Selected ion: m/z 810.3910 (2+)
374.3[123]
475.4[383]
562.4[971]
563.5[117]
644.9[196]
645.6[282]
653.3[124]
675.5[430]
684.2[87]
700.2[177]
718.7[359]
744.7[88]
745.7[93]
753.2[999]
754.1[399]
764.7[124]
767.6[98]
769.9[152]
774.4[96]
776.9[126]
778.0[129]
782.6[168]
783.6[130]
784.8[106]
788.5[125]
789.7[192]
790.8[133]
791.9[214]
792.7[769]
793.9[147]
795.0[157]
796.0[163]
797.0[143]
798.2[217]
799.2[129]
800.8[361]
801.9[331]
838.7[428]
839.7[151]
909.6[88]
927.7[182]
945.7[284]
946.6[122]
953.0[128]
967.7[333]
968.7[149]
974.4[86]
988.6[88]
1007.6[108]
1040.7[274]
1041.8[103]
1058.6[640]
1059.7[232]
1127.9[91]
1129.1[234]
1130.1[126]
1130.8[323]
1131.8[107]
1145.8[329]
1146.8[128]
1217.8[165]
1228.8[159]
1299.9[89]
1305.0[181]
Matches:
* AIMSSYEYISTAQR, 0.99
Mods: none | Molecular formula: C70H110N18O24S | Intensity explained: 50% | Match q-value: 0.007 | Residues the ladder does not order: A1-I2, A12-R14
Annotated peaks:
mz,ion
374.3,y3
475.4,y4
562.4,y5
675.5,y6
838.7,y7
967.7,y8
1130.8,y9
1217.8,y10
1305.0,y11
718.7,y12^2+
782.6,b7
945.7,b8
1058.6,b9
1145.8,b10
764.7,b7-H2O
927.7,b8-H2O
1040.7,b9-H2O
1228.8,b11-H2O
1299.9,b12-H2O
653.3,y11^2+ or b6
563.5,y5 13C
839.7,y7 13C
946.6,b8 13C
968.7,y8 13C
1041.8,b9-H2O 13C
1059.7,b9 13C
1131.8,y9 13C
1146.8,b10 13C

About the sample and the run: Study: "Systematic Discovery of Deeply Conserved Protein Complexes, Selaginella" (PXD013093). Derived from Selaginella moellendorffii. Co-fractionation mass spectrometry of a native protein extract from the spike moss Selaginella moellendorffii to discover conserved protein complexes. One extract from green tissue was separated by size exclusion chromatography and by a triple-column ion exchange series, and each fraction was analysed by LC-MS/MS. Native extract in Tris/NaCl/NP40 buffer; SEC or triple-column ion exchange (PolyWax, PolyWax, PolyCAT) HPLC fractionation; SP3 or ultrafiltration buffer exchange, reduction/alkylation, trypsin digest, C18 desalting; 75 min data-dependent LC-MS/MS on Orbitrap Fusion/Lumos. Experimental condition: run type: fraction series; material: green tissue; extract: native protein extract, size exclusion chromatography; fraction: SEC fraction 20. The sample was digested using trypsin. MS/MS acquired on Orbitrap Fusion Lumos. Fragment masses are of low resolution, good to about 0.5 m/z.